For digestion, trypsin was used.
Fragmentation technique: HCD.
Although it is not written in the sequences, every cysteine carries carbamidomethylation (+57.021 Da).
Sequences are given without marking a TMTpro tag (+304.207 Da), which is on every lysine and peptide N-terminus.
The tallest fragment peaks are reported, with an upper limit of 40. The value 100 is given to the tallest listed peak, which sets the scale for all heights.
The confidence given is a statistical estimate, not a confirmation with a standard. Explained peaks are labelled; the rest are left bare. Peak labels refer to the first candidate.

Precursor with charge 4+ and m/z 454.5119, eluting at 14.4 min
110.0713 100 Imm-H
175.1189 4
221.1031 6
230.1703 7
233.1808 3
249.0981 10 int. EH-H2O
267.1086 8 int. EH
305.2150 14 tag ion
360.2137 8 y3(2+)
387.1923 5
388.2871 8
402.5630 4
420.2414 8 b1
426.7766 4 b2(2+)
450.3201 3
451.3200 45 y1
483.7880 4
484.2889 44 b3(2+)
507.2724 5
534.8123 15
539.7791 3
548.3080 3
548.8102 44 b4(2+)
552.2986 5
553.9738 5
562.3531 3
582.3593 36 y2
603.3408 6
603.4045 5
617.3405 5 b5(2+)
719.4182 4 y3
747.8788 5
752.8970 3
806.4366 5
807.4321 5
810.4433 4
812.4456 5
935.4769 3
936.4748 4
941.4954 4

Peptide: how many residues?
It contains 7 residues.

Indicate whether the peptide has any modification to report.
No modifications to list.

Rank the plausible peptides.
DKDEHMK
Conf.: 99%

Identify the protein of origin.
Pre-mRNA cleavage complex 2 protein Pcf11 (PCF11, O94913), residues 430 to 436.

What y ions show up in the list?
y1, y2 and y3.

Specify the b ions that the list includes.
b1, b2, b3, b4 and b5.